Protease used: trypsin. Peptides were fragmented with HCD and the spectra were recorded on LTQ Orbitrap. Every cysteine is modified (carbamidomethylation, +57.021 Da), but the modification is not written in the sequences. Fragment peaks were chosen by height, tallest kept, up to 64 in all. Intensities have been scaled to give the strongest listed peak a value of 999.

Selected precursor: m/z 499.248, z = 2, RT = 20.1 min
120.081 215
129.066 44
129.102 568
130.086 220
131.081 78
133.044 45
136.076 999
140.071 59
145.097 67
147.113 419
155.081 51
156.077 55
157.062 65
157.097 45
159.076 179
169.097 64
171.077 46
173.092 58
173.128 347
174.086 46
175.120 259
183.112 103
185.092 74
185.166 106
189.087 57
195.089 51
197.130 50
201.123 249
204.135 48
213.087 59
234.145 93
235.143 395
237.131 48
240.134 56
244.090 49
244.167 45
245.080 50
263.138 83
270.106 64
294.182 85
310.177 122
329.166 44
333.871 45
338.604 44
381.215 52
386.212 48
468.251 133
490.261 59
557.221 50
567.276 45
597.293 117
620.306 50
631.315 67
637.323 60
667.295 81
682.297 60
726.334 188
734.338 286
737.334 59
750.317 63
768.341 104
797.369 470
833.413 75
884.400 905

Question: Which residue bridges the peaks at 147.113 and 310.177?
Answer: Subtraction gives 163.064, which matches the residue mass of tyrosine (Y) (163.063).

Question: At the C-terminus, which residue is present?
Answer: Lysine (K)

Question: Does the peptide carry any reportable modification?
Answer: No modification to report.

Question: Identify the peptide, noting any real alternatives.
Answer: ISAEESAYK - 0.99

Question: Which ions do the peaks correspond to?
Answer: 129.102 = y1-H2O, 130.086 = y1-NH3, 131.081 = internal-SA-CO, 136.076 = Imm-Y, 147.113 = y1, 159.076 = internal-SA, 173.128 = a2, 183.112 = b2-H2O, 201.123 = b2, 244.167 = a3, 310.177 = y2, 381.215 = y3, 468.251 = y4, 597.293 = y5, 726.334 = y6, 797.369 = y7, 884.400 = y8

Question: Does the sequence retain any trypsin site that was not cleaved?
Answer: No site was missed.

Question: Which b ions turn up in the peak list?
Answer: b2.

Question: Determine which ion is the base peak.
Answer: Assignment for m/z 136.076: Imm-Y, i.e. the immonium ion of tyrosine.